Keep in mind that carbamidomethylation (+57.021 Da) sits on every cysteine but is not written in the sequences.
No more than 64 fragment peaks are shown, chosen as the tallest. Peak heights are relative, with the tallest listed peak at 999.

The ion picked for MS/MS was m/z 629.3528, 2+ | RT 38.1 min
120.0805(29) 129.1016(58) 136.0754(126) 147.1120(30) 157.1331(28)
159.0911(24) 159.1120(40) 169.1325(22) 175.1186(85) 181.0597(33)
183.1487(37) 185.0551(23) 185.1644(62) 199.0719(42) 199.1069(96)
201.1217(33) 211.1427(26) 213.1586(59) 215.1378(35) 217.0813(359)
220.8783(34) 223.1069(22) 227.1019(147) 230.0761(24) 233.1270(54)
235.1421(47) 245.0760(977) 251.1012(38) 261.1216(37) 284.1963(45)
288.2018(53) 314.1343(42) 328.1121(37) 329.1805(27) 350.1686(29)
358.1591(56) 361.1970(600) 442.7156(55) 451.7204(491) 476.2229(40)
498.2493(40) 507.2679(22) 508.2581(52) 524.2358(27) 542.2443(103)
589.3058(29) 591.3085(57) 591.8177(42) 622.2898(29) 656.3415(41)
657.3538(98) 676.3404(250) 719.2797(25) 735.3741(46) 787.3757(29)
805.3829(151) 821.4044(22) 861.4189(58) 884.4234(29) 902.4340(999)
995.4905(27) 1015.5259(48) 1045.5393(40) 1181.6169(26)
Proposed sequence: LVAICQAVDLR
Certainty: 20%
Not ruled out: LVALCQAVDLR, 10%; other, 70%
These differ only by I and L, which have the same mass.
Precursor neutral mass: 1256.691 Da
Assigned peaks (first sequence):
ion	m/z
y1	175.12
y2	288.20
y7	861.42
y9	1045.54
b2	213.16
b3	284.20
a2	185.16

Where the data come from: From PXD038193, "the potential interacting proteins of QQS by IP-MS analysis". Origin (species): Arabidopsis thaliana. Anthers at flower stages 12-15 were collected; proteins were immunoprecipitated via the FLAG or GFP tag and analysed by LC-MS/MS on an LTQ instrument. The digestion used trypsin. Peptides were fragmented with HCD and the spectra were recorded on LTQ.